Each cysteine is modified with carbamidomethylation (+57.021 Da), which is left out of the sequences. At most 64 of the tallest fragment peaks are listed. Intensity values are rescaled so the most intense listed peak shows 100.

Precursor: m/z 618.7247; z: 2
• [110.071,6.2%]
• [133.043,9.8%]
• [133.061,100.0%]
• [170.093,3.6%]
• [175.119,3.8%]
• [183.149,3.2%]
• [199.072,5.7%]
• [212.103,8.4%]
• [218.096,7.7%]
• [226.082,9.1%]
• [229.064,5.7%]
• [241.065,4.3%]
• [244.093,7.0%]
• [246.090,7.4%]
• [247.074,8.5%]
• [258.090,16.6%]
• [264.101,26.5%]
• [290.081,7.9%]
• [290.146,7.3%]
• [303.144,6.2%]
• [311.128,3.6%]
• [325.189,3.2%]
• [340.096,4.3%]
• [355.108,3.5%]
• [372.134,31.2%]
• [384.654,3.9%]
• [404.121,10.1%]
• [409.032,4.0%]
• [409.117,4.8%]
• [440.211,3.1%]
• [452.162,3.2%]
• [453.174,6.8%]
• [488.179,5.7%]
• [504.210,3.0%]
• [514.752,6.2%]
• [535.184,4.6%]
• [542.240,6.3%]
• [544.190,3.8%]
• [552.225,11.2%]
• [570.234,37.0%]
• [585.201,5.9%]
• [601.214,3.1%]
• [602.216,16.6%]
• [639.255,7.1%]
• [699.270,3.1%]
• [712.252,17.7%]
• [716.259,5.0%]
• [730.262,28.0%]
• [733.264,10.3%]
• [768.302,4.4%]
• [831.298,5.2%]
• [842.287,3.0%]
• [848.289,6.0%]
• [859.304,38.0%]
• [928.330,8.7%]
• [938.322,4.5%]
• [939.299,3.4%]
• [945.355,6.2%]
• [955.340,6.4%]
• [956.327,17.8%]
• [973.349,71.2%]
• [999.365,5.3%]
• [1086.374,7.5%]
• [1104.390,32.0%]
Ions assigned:
* 133.061 = y1
* 264.101 = y2
* 258.090 = b2
* 372.134 = b3
* 570.234 = b5
* 730.262 = b6
* 859.304 = b7
* 973.349 = b8
* 1104.390 = b9
* 246.090 = y2-H2O
* 247.074 = y2-NH3
* 848.289 = y7-NH3
* 355.108 = b3-NH3
* 452.162 = b4-NH3
* 552.225 = b5-H2O
* 712.252 = b6-H2O
* 842.287 = b7-NH3
* 955.340 = b8-H2O
* 956.327 = b8-NH3
* 1086.374 = b9-H2O
* 133.043 = a1
* 542.240 = a5
* 945.355 = a8
* 212.103 = internal-PN
* 226.082 = internal-EN-H2O
* 244.093 = internal-EN
* 290.081 = internal-CE
* 404.121 = internal-CEN
* 488.179 = internal-PTCE
* 733.264 = internal-PTCENM
Interpretation: CPNPTCENMN, probability 98%
Mods: only the fixed ones
Chemical formula: C46H73N15O19S3
Monoisotopic mass: 1235.4369 Da
Precursor mass error: -1.7 ppm
Intensity explained: 76%
Backbone bonds with an ion: 7 of 9
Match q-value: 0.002
Taxon: Homo sapiens

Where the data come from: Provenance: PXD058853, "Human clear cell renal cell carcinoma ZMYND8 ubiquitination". This one is from Homo sapiens. The study asks how the ubiquitin ligase adaptor SPOP modifies ZMYND8 in clear cell renal cell carcinoma and drives mTOR inhibitor resistance. For this dataset, tagged ZMYND8 was co-expressed with ubiquitin and SPOP in 293T cells and immunopurified (anti-HA or anti-Flag) to map ubiquitination sites. Recorded for this sample: strain: HEK293T; material: cell lysate immunoprecipitate; genotype: overexpression of tagged ZMYND8, ubiquitin and SPOP. The protease used was trypsin. Instrument used: LTQ Orbitrap Elite. Note that fragments of known charge are reported as if singly charged.